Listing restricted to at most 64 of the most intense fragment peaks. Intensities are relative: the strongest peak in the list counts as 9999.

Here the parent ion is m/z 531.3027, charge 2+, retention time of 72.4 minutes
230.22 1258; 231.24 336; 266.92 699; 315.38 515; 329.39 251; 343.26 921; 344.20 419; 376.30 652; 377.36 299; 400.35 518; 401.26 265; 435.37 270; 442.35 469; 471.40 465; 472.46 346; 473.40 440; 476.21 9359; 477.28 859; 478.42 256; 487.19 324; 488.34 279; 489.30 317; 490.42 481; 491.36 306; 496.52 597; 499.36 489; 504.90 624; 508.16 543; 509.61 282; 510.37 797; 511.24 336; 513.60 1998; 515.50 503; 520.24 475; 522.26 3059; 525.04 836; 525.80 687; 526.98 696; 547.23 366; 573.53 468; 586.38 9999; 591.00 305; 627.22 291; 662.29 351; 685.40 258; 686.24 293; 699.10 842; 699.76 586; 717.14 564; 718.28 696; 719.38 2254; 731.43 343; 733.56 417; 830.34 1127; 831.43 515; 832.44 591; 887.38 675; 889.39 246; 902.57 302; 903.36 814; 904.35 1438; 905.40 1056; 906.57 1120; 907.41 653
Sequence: (+229.16)-LGADLMGR, probability 0.99
Mods: a TMT 6/10/11-plex tag on the N-terminus | Elemental formula: C42[13C]4H81N12[15N]O13S | Intensity explained: 51% | Backbone bonds with an ion: 6 of 7 | From protein: Adhesion G protein-coupled receptor L2 (Adgrl2, Q8JZZ7) | Position in protein: 740-747 | Protein's organism: Mus musculus | Residues whose order the peaks leave open: L5-M6
Assignments:
476.21	y4
662.29	y6
719.38	y7
343.26	b1
400.35	b2
471.40	b3
586.38	b4
830.34	b6
887.38	b7
522.26	precursor-H2O 2+
477.28	y4 isotope
831.43	b6 isotope

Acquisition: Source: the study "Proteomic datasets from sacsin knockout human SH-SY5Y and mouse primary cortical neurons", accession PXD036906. Sample source (organism): Mus musculus. Protein cleavage by trypsin. Note that fragmentation was by CID. MS2 resolution: low (0.5 m/z tolerance).